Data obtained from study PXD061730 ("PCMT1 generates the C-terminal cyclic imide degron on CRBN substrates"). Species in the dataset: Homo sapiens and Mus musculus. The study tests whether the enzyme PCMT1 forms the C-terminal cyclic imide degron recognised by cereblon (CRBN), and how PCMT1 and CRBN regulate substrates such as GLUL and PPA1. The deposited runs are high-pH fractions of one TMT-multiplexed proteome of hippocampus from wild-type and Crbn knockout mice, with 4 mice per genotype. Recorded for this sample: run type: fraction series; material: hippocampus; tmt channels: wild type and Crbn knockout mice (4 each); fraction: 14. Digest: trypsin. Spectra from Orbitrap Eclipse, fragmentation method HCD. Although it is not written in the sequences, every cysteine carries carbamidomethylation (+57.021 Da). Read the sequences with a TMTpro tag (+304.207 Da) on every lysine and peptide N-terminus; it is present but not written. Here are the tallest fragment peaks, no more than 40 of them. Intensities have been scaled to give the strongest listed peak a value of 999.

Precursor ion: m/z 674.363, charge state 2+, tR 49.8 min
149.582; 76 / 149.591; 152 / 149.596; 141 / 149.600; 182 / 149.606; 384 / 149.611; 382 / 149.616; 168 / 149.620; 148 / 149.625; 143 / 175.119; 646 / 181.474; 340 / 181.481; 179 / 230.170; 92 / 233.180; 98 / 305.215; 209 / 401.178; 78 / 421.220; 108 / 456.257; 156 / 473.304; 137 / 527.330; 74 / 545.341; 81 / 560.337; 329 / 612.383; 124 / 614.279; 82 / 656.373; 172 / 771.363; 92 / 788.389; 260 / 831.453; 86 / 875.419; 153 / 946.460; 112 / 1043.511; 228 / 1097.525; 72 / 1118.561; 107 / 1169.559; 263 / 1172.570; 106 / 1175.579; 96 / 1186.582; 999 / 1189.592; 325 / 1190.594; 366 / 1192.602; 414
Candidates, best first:
1) PASPSSVQDR (99%)
PTMs: only the fixed ones
Monoisotopic mass: 1346.7115 Da
Matched intensity: 26%
Backbone bonds with an ion: 5 of 9
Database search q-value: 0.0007
From protein: Transport and Golgi organization protein 1 homolog (Mia3, Q8BI84)
Order not fixed by the main ion series: P4-S6, V7-D9
Peak labels: 175.119 y1, 305.215 whole tag, 401.178 y3-17, 473.304 b2, 560.337 b3, 614.279 internal PSSVQD, 771.363 y7-17, 788.389 y7, 831.453 b6, 875.419 y8, 946.460 y9